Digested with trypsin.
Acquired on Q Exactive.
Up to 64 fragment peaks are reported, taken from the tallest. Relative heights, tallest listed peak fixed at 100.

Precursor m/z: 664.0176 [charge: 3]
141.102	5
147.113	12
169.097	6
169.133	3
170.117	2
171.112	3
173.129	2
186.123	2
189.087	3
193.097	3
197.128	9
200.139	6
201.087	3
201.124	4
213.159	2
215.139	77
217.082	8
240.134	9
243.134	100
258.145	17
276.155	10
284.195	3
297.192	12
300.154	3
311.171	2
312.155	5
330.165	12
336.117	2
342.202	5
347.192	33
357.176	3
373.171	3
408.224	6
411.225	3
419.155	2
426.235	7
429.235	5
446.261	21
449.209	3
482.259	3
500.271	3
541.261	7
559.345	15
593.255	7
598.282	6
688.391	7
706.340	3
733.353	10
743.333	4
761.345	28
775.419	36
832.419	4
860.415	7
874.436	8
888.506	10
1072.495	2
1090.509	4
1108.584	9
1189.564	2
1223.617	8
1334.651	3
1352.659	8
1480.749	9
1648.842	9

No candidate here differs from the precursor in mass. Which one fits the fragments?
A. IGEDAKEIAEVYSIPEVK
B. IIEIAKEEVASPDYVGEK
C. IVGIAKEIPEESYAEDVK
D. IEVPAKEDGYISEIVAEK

D. b and y ions matched to peaks: 3 for A, 2 for B, 2 for C and 15 for D.

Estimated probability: 99%
Assigned peaks:
* 141.102 = int PA-CO
* 147.113 = y1
* 169.097 = int PA
* 169.133 = int VP-CO
* 171.112 = int VA
* 173.129 = int IS-CO
* 189.087 = int SE-CO
* 197.128 = int VP
* 200.139 = int AK
* 201.087 = int AE
* 201.124 = int IS
* 213.159 = int IV
* 215.139 = a2
* 217.082 = int SE
* 243.134 = b2
* 258.145 = y2-H2O
* 276.155 = y2
* 284.195 = int IVA
* 297.192 = int PAK
* 300.154 = int VAE
* 330.165 = y3-NH3
* 336.117 = int DGY
* 342.202 = b3
* 347.192 = y3
* 373.171 = int KED
* 426.235 = int PAKE
* 429.235 = y4-NH3
* 446.261 = y4
* 541.261 = int PAKED
* 559.345 = y5
* 598.282 = int PAKEDG
* 688.391 = y6
* 775.419 = y7
* 888.506 = y8
* 1108.584 = y10
* 1223.617 = y11
* 1334.651 = y12-H2O
* 1352.659 = y12
* 1480.749 = y13
* 1648.842 = y15